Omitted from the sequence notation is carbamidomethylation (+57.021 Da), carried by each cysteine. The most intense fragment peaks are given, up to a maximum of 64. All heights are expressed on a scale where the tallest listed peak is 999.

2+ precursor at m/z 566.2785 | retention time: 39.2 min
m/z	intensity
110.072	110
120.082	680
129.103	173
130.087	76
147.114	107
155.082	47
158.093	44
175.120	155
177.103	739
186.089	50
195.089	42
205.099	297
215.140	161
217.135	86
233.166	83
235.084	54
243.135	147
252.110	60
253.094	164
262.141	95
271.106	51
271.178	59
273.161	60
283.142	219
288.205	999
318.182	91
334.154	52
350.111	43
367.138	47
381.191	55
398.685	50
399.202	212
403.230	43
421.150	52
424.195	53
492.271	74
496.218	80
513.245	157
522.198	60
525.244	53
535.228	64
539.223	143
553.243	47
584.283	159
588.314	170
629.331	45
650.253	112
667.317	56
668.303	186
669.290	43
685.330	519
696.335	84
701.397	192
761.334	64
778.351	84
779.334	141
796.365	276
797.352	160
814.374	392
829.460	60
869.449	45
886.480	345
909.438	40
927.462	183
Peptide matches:
* GFIETANHDK, probability 99%
Mods: none
Cleavages seen: 8 of 9
From protein: Cold shock domain-containing protein E1 (CSDE1, O75534)
Residues whose order the peaks leave open: G1-F2
Marked peaks: 177.103 = a2; 120.082 = Imm-F; 685.330 = y6; 814.374 = y7; 205.099 = b2; 796.365 = y7-H2O; 399.202 = y3; 668.303 = y6-NH3; 927.462 = y8; 129.103 = y1-H2O; 253.094 = int HD; 215.140 = int IE-CO; 797.352 = y7-NH3; 584.283 = y5; 513.245 = y4; 243.135 = int IE; 110.072 = Imm-H; 147.114 = y1; 262.141 = y2; 318.182 = b3; 496.218 = y4-NH3; 130.087 = y1-NH3; 252.110 = int NH; 667.317 = y6-H2O; 381.191 = y3-H2O; 424.195 = int TANH; 186.089 = int AN; 398.685 = y7-H2O^2; 367.138 = int NHD; 158.093 = int AN-CO

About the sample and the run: Sample origin: Homo sapiens. For these spectra the fragmentation method was HCD.